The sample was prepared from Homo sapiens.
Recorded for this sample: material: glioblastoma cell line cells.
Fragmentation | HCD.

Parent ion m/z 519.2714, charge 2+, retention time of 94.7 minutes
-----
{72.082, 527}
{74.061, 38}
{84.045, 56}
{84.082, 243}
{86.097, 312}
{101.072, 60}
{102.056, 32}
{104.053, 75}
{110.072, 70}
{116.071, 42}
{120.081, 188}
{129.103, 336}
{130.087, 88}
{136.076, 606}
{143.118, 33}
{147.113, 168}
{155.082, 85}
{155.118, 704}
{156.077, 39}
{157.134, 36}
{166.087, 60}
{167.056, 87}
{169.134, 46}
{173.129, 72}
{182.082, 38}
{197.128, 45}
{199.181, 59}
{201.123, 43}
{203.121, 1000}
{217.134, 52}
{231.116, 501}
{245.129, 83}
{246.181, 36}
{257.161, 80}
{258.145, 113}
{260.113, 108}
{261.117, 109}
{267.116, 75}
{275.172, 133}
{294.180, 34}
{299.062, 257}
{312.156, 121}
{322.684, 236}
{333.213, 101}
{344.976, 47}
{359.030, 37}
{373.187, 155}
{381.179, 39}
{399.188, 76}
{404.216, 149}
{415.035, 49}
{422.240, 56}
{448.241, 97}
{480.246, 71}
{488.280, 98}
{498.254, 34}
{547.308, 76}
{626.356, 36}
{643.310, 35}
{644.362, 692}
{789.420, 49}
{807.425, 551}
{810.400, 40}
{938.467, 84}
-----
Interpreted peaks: {"y1 +K": 147.113, "y2 +V": 246.181, "y3 +S": 333.213, "y4 +D": 448.241, "y5 +V": 547.308, "y6 +P": 644.362, "y6^2+": 322.684, "y7 +Y": 807.425, "y7^2+": 404.216, "y8 +M": 938.467, "b2 +VM": 231.116, "y1-H2O": 129.103, "y1-NH3": 130.087, "y6-H2O": 626.356, "y7-H2O": 789.420, "a2": 203.121, "internal PV-CO": 169.134, "internal PV": 197.128, "internal PVD": 312.156, "internal PVDS": 399.188, "internal PVDSV": 498.254, "imm V": 72.082, "imm K-NH3": 84.082, "imm M": 104.053, "imm Y": 136.076}
Match: VMYPVDSVK, confident
Modifications: none
Calculated mass: 1036.5263 Da
Precursor error: +1.9 ppm
Explained intensity: 62%
Bonds covered: 8 of 8
Organism: Homo sapiens
Measured neutral mass: 1036.528 Da
Stretches of unproven order: none